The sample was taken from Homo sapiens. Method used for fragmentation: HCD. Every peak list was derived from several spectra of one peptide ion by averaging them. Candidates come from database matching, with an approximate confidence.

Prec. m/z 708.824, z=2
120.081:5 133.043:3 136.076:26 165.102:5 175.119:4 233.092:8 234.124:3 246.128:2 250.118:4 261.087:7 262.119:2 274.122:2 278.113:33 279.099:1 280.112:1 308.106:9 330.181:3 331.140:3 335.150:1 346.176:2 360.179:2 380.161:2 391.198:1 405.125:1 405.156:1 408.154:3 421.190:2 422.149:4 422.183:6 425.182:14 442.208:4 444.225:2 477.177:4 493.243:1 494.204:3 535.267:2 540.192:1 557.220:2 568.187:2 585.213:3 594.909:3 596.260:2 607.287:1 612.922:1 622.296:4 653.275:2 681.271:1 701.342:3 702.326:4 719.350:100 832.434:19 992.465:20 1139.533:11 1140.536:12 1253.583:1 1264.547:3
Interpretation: YNFC[Carbamidomethyl]LPSLSC[Carbamidomethyl]R (prob. 99%)
Modified residues: carbamidomethylation on C4 and carbamidomethylation on C10
Calculated mass: 1415.6326 Da
Intensity explained: 86%
Bond coverage: 10 of 10
Annotation:
imm. F	120.081
imm. C(cam)	133.043
imm. Y	136.076
y1	175.119
internal NF-CO	234.124
internal C[Carbamidomethyl]L-CO	246.128
a2	250.118
b2-NH3	261.087
internal NF	262.119
internal C[Carbamidomethyl]L	274.122
b2	278.113
internal FC[Carbamidomethyl]-CO	280.112
internal FC[Carbamidomethyl]	308.106
y2	335.150
y6^2	360.179
y3-NH3	405.156
b3-NH3	408.154
internal FC[Carbamidomethyl]L	421.190
internal NFC[Carbamidomethyl]	422.149
y3	422.183
b3	425.182
y4	535.267
a4	557.220
b4-NH3	568.187
b4	585.213
y5	622.296
b5-NH3	681.271
y6-H2O	701.342
y6-NH3	702.326
y6	719.350
y7	832.434
y8	992.465
y9	1139.533
y9+i	1140.536
y10	1253.583